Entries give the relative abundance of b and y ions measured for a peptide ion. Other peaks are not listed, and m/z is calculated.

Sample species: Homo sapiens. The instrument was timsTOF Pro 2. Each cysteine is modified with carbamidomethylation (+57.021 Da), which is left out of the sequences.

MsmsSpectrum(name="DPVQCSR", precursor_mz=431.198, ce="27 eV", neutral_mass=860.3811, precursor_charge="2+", ions=[(213.087, 9, "b2+"), (262.151, 9, "y2+"), (312.155, 8, "b3+"), (422.182, 31, "y3+"), (550.240, 100, "y4+"), (649.309, 57, "y5+"), (746.361, 9, "y6+")])

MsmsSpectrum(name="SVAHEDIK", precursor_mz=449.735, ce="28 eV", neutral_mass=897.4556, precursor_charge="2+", ions=[(260.197, 8, "y2+"), (375.224, 32, "y3+"), (395.204, 40, "b4+"), (504.266, 6, "y4+"), (524.246, 7, "b5+"), (639.273, 100, "b6+"), (641.325, 49, "y5+"), (712.362, 59, "y6+"), (752.357, 16, "b7+")])

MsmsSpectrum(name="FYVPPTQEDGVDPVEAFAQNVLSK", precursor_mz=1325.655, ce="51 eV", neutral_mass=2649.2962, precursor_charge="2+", ions=[(347.229, 19, "y3+"), (410.207, 79, "b3+"), (507.260, 50, "b4+"), (688.399, 36, "y6+"), (705.361, 88, "b6+"), (759.436, 60, "y7+"), (833.419, 21, "b7+"), (906.504, 100, "y8+"), (962.462, 45, "b8+"), (977.541, 38, "y9+"), (1348.606, 72, "b12+")])

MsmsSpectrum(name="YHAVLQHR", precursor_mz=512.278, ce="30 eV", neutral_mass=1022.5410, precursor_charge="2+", ions=[(301.130, 26, "b2+"), (312.178, 18, "y2+"), (372.167, 39, "b3+"), (440.236, 14, "y3+"), (471.235, 27, "b4+"), (553.320, 24, "y4+"), (584.319, 6, "b5+"), (652.389, 23, "y5+"), (723.426, 100, "y6+")])